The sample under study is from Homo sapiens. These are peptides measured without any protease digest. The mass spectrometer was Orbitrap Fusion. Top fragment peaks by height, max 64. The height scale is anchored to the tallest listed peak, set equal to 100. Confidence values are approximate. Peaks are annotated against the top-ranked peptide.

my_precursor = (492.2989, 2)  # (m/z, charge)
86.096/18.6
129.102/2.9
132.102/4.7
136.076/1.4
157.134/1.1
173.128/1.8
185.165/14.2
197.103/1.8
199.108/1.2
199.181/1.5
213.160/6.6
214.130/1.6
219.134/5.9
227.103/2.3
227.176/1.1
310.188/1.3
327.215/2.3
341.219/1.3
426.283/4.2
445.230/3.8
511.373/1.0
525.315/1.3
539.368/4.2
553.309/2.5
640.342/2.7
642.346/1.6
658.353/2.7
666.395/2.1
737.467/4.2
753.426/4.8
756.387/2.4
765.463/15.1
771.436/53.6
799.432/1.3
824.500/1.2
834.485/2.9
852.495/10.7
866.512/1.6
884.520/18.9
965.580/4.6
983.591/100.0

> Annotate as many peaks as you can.
y1 +L 132.10
y2 +S 219.13
y4 +PE 445.23
y7 +GRL 771.44
y8 +L 884.52
b2 +VL 213.16
b4 +GR 426.28
b5 +L 539.37
b7 +PE 765.46
b8 +S 852.50
y7-H2O 753.43
y8-H2O 866.51
b8-H2O 834.49
a2 185.17
a5 511.37
a7 737.47
a8 824.50
precursor 983.59
int. PE-CO 199.11
int. GR 214.13
int. PE 227.10
int. LGR 327.22
Imm-L/I 86.10

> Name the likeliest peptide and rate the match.
1) VLGRLPESL (confidence 0.99)

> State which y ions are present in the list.
y1, y2, y4, y7 and y8.